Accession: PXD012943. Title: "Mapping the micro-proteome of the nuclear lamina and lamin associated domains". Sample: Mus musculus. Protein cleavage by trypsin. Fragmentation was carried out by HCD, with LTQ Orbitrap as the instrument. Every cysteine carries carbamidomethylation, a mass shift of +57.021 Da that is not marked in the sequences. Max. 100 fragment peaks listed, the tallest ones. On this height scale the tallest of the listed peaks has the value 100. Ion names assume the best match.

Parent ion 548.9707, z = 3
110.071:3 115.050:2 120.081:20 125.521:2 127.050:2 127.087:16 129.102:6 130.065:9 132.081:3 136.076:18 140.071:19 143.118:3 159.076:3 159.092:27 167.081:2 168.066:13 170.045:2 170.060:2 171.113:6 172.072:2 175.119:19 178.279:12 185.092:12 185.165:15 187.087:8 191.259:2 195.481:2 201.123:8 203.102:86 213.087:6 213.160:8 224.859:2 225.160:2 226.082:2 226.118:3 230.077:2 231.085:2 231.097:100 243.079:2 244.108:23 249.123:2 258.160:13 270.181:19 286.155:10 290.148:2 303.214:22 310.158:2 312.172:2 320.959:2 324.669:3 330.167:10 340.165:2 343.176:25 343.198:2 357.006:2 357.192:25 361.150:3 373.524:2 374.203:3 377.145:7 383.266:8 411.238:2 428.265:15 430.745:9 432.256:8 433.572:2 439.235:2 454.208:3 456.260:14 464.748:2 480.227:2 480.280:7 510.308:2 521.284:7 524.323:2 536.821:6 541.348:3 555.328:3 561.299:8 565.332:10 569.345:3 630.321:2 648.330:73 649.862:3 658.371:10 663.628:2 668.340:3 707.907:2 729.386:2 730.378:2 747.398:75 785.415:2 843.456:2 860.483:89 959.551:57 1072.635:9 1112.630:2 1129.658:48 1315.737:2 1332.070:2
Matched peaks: 175.119 [y1+ +R], 303.214 [y2+ +K], 432.256 [y3+ +E], 561.299 [y4+ +E], 648.330 [y5+ +S], 324.669 [y5++], 747.398 [y6+ +V], 374.203 [y6++], 860.483 [y7+ +L], 430.745 [y7++], 959.551 [y8+ +V], 480.280 [y8++], 1072.635 [y9+ +L], 536.821 [y9++], 1129.658 [y10+ +G], 565.332 [y10++], 1315.737 [y11+ +W], 658.371 [y11++], 707.907 [y12++ +V], 231.097 [b2+ +TE], 330.167 [b3+ +V], 785.415 [b7+], 630.321 [y5-H2O+], 729.386 [y6-H2O+], 730.378 [y6-NH3+], 843.456 [y7-NH3+], 1112.630 [y10-NH3+], 649.862 [y11-NH3++], 213.087 [b2-H2O+], 668.340 [b6-H2O+], 203.102 [a2+], 143.118 [GL-CO internal], 171.113 [GL internal], 185.165 [LV-CO internal], 213.160 [LV internal], 244.108 [WG internal], 258.160 [VW-CO internal], 270.181 [GLV internal], 286.155 [VW internal], 343.176 [VWG internal], 357.192 [WGL internal], 383.266 [GLVL internal], 456.260 [VWGL internal], 159.092 [imm W]
Candidates, best first:
1. TEVWGLVLVSEEKR | 99%
PTMs: none | Molecular formula: C74H121N19O23 | Precursor error: +1.2 ppm | Bond coverage: 12 of 13 | Protein: WD repeat-containing protein 3 (Wdr3, Q8BHB4) | Residues: 192-205 | Organism: Mus musculus